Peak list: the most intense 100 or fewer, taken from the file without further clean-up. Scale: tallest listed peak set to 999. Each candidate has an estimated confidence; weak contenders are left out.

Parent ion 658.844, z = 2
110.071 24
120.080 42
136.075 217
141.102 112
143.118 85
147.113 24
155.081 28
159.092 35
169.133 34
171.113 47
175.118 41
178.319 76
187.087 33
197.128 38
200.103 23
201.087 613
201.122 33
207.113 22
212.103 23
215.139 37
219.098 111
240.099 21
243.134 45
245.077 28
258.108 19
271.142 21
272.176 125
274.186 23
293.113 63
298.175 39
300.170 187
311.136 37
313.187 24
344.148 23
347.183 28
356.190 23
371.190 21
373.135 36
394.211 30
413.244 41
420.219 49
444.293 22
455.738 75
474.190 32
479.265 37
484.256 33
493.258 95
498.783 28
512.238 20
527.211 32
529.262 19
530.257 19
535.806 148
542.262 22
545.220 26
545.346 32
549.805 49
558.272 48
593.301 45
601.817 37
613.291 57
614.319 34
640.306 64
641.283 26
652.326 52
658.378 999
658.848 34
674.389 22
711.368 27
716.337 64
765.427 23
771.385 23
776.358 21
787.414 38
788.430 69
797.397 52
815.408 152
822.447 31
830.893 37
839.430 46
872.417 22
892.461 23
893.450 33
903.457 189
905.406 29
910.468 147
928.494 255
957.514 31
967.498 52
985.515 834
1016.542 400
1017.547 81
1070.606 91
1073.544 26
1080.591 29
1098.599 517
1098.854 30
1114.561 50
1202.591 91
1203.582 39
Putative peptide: YGSLHGTVLGIEA - 99%
Elemental formula: C59H93N15O19; Monoisotopic mass: 1315.6772 Da; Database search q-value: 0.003
Ions assigned: y2 at 219.098, b5 at 558.272, b7 at 716.337, b8 at 815.408, b9 at 928.494, b10 at 985.515, b10^2 at 493.258, b11 at 1098.599, b11^2 at 549.805, b12^2 at 614.319, y2-H2O at 201.087, y4-H2O at 371.190, b8-H2O at 797.397, b9-H2O at 910.468, b9-H2O^2 at 455.738, b10-H2O at 967.498, b10-H2O^2 at 484.256, b11-H2O at 1080.591, a8 at 787.414, a10 at 957.514, a11 at 1070.606, p^2 at 658.848, int. LG-CO at 143.118, int. LG at 171.113, int. SL at 201.122, int. IE-CO at 215.139, int. IE at 243.134, int. LGIE at 413.244, Imm-H at 110.071, Imm-Y at 136.075

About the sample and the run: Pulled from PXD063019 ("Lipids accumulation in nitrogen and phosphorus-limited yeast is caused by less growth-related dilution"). Species in the dataset: Yarrowia lipolytica and Rhodotorula toruloides. Enzyme: trypsin. Fragmented by HCD.